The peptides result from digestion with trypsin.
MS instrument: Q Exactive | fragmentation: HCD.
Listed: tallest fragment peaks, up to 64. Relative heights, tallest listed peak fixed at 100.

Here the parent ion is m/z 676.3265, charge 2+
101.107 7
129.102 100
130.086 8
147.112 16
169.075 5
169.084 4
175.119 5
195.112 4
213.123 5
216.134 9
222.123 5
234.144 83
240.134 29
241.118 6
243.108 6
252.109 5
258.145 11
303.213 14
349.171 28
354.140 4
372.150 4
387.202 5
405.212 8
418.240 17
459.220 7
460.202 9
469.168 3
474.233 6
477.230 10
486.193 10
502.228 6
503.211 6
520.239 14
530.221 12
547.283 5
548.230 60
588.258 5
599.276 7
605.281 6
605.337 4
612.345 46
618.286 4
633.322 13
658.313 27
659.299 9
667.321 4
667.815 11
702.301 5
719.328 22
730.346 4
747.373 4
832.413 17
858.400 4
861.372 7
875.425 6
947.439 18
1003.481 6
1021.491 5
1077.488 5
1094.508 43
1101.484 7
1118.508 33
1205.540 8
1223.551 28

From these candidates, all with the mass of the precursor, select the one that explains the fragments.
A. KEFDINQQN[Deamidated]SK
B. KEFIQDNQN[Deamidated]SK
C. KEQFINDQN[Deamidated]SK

Pick A, KEFDINQQN[Deamidated]SK. Matched b and y ion counts: 18 for A, 14 for B and 11 for C.

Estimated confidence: confident
Annotated peaks: a1 = 101.107 | y1-H2O = 129.102 | y1-NH3 = 130.086 | y1 = 147.112 | y2-H2O = 216.134 | y2 = 234.144 | b2-H2O = 240.134 | b2-NH3 = 241.118 | internal-NQ = 243.108 | b2 = 258.145 | y3 = 349.171 | internal-QQN[Deamidated] = 372.150 | b3-H2O = 387.202 | b3 = 405.212 | y4-H2O = 459.220 | y4-NH3 = 460.202 | y4 = 477.230 | internal-NQQN[Deamidated] = 486.193 | b4-H2O = 502.228 | b4-NH3 = 503.211 | b4 = 520.239 | y5-NH3 = 588.258 | b5 = 633.322 | prec-H2O^2 = 667.321 | prec-NH3^2 = 667.815 | y6-NH3 = 702.301 | y6 = 719.328 | b6-NH3 = 730.346 | b6 = 747.373 | y7 = 832.413 | b7-NH3 = 858.400 | b7 = 875.425 | y8 = 947.439 | b8 = 1003.481 | y9-NH3 = 1077.488 | y9 = 1094.508 | b9-NH3 = 1101.484 | b9 = 1118.508 | b10 = 1205.540 | y10 = 1223.551